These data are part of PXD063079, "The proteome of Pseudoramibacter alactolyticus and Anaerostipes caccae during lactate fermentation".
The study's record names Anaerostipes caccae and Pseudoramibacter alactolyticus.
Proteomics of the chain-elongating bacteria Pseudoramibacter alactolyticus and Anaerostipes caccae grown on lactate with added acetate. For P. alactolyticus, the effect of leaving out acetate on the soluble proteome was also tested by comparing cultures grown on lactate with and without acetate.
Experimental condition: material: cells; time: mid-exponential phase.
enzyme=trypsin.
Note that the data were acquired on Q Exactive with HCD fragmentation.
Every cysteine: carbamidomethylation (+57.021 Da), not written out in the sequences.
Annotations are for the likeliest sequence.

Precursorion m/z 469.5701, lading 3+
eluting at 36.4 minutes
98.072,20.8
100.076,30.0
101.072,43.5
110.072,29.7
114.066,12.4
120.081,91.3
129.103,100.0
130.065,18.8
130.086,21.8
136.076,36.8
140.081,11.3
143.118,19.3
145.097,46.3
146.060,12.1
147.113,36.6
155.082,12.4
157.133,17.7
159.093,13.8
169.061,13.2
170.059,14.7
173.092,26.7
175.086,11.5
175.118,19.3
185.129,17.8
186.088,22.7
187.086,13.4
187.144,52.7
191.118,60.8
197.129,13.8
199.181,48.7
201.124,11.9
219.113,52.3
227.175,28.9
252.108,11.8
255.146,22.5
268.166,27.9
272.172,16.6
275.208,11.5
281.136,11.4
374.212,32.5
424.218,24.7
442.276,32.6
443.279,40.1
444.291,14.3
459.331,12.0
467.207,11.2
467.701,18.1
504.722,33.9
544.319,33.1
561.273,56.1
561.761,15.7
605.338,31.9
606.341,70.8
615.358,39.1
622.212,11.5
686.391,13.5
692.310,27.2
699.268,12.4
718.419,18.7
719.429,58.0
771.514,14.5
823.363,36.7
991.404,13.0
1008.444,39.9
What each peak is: 147.113: y1 | 424.218: y3 | 561.273: y4 | 692.310: y5 | 823.363: y6 | 1008.444: y8 | 504.722: y8^2+ | 173.092: b2 | 129.103: y1-H2O | 130.086: y1-NH3 | 467.701: y7-NH3^2+ | 991.404: y8-NH3 | 155.082: b2-H2O | 268.166: b3-H2O | 145.097: a2 | 101.072: Q immonium | 110.072: H immonium | 136.076: Y immonium
Candidate: ATLLGQMMHNYK
Confidence: 99%
Modifications: none
Elemental formula: C61H99N17O17S2
Calculated monoisotopic mass: 1405.6846 Da
Precursor error: +2.7 ppm
Explained intensity: 35%
Cleavages seen: 7 of 11
Organism: Anaerostipes caccae
Order not fixed by the main ion series: A1-T2, G5-Q6, N10-Y11
Probably mixed in: AWM(+15.99)GCVAAGIAQR/3 at m/z 469.56, with 175.118: y1 | 374.212: y3 | 544.319: y5 | 615.358: y6 | 622.212: b5 | 686.391: y7